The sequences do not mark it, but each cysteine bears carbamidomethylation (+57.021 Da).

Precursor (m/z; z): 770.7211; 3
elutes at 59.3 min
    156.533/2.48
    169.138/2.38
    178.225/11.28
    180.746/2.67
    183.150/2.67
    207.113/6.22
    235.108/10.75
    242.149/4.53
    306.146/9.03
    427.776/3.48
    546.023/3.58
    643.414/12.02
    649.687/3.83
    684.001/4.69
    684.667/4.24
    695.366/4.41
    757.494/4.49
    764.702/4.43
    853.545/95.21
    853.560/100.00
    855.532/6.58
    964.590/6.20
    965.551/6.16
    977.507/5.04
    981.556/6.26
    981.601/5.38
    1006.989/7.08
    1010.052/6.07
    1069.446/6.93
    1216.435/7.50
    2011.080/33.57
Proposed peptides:
#1 AYAEGCTSSAAM(ox)LQPILQAAIK - 90%
Mods: oxidation on M12
Monoisotopic mass: 2309.1396 Da
Precursor mass error: +0.8 ppm
Bond coverage: 6 of 21
Protein's organism: Drosophila melanogaster
Stretches of unproven order: A1-Y2, E4-A11, M12-L13, P15-I16, L17-K22
Interpreted peaks:
- y6, 643.414
- y8, 853.545
- y9, 981.601
- b2, 235.108
- b3, 306.146
- b11, 1069.446
- y9-NH3, 964.590
- a2, 207.113
- p-H2O^3, 764.702
- LQ internal, 242.149

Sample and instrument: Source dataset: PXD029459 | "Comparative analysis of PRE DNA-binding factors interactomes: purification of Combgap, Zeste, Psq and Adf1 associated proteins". The sample was sourced from Drosophila melanogaster. The sample: strain: S2 cells; material: nuclear extract; extract: immunoprecipitation eluate. Digested with trypsin. Instrument: Orbitrap Fusion Lumos.